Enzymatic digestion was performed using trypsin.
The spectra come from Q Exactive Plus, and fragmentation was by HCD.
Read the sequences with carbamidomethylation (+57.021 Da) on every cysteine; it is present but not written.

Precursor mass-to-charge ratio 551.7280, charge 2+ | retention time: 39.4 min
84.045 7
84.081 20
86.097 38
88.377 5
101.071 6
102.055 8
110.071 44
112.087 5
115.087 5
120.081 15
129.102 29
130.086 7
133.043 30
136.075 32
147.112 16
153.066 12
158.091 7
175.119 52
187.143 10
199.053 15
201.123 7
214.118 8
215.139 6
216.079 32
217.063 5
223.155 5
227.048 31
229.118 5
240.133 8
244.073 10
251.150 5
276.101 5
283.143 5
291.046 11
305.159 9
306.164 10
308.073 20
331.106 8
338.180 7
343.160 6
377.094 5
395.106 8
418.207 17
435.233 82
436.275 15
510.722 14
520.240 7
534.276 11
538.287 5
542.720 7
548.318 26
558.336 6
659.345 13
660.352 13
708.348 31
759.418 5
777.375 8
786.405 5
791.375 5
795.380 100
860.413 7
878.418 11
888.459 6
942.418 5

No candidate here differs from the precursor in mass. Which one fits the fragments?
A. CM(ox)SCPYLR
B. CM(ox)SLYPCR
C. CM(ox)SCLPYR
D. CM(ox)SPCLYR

C, which is CM(ox)SCLPYR. Tally of matched b and y ions: 7 for A, 6 for B, 9 for C and 7 for D.

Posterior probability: 99%
Fragment assignments: y6 795.380, y3 435.233, y1 175.119, imm L/I 86.097, imm Y 136.075, y5 708.348, a1 133.043, y4 548.318, b2 308.073, y3-NH3 418.207, y7-CH4SO 878.418, b2-CH4SO 244.073, y6-H2O 777.375, b3 395.106, b3-CH4SO 331.106, precursor-H2O²⁺ 542.720, y1-NH3 158.091, y2 338.180, b3-H2O 377.094, imm R-NH3 112.087, y7 942.418